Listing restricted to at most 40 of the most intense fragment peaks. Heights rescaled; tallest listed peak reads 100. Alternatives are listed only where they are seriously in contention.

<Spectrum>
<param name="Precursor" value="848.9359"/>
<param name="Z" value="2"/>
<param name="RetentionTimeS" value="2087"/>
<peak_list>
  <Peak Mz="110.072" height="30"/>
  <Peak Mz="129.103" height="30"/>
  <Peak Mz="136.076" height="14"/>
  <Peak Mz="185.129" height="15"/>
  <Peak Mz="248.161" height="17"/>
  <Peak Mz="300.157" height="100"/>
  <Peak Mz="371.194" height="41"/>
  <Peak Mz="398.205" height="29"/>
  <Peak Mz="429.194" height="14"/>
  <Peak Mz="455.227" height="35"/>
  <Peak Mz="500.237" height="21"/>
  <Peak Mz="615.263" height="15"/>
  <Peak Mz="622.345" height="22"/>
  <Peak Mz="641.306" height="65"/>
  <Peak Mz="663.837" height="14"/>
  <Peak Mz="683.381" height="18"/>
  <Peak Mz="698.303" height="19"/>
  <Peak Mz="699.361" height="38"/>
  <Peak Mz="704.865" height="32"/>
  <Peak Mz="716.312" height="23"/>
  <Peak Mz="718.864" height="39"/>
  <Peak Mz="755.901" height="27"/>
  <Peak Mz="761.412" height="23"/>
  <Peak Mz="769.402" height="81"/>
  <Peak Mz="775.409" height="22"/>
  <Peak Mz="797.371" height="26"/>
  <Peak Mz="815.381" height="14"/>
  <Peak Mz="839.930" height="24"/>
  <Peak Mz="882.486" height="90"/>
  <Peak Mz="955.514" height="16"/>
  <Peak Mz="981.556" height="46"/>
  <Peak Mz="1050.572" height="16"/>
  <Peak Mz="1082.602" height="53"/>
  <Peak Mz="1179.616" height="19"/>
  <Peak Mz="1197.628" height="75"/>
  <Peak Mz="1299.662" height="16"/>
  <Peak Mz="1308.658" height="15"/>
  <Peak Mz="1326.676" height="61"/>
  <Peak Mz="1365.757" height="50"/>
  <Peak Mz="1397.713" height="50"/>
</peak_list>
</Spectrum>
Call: ADIAEDTVLKWGHLE [99%]
PTMs: none | Formula: C76H117N19O25 | Monoisotopic mass: 1695.8468 Da | Mass error: +6.2 ppm | Matched intensity: 81% | Cleavages seen: 13 of 14 | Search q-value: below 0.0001 | Protein: NeuB family protein (DVU_0349, Q72F65) | Precursor neutral mass: 1695.857 Da
Marked peaks:
110.072	imm. H
185.129	int. IA
300.157	b3
371.194	b4
398.205	y3
455.227	y4
500.237	b5
615.263	b6
641.306	y5
663.837	y11^2+
698.303	b7-H2O
699.361	y12^2+
716.312	b7
718.864	b13^2+
755.901	y13^2+
769.402	y6
775.409	b14^2+
797.371	b8-H2O
815.381	b8
839.930	precursor-H2O^2+
882.486	y7
981.556	y8
1082.602	y9
1179.616	y10-H2O
1197.628	y10
1299.662	b12
1308.658	y11-H2O
1326.676	y11
1397.713	y12

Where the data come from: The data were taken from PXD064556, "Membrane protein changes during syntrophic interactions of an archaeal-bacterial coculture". Species in the dataset: Nitratidesulfovibrio vulgaris str. Hildenborough and Methanococcus maripaludis S2. Experimental condition: material: whole cells; medium: CCMA medium, anaerobic, 37 °C; time: stationary phase. Proteins were digested with trypsin. MS instrument: Orbitrap Exploris 480 | fragmentation: HCD.